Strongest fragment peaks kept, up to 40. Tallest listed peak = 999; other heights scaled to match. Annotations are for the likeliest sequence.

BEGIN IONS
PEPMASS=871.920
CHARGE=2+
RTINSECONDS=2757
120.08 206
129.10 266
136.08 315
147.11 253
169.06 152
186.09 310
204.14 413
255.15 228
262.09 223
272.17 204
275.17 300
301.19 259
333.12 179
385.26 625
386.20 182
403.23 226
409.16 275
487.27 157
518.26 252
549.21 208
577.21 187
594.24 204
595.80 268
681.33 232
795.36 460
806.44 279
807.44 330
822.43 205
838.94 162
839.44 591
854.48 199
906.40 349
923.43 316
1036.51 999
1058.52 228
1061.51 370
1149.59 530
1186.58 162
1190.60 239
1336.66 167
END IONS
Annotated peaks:
1036.51: y(9)
1149.59: y(10)
795.36: y(7)
204.14: y(2)
906.40: y(8)-NH3
923.43: y(8)
136.08: imm. Y
186.09: b(2)
275.17: y(3)
409.16: int. M(+15.99)NF
129.10: y(1)-H2O
147.11: y(1)
518.26: y(5)
681.33: y(6)
403.23: y(4)
262.09: int. M(+15.99)N
120.08: imm. F
594.24: b(5)
577.21: b(5)-NH3
386.20: y(4)-NH3
333.12: b(3)
169.06: b(2)-NH3
Likeliest peptide: GQM(+15.99)NFILQNYDQAGK - 0.99
Mods: oxidation on M3
Calculated monoisotopic mass: 1741.8094 Da
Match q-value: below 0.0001
Source protein: Mitochondrial import receptor subunit TOM70 (TOM70, P07213)
Position in protein: 404-418
Taxon: Saccharomyces cerevisiae
Observed mass: 1741.825 Da

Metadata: Sample from Saccharomyces cerevisiae. The digestion used trypsin. These are HCD spectra.